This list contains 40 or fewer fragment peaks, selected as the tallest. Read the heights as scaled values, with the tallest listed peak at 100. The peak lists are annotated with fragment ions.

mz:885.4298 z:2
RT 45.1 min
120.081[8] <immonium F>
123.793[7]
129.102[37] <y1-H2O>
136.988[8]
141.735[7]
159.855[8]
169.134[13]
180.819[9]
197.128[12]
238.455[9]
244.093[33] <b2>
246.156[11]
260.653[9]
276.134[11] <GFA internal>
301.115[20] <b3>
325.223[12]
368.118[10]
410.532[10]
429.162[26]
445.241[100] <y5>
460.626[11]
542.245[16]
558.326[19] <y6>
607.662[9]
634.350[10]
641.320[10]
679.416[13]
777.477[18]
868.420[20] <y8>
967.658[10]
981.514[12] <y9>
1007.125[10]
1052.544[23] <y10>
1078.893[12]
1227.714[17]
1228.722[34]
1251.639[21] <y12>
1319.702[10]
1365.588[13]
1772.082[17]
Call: NEGFAAQAIYM[Oxidation]IPGSGK [0.99]
Modified residues: oxidation on M11
Chemical formula: C78H120N20O25S
Monoisotopic mass: 1768.8454 Da
Precursor mass error: -0.2 ppm
Share of listed intensity explained: 46%
Bonds covered: 8 of 16

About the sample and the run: Organism(s): Prevotella intermedia ATCC 25611 = DSM 20706. Experimental condition: strain: ATCC 25611. Digestion of the proteins employed trypsin. Instrument: Orbitrap Fusion Lumos.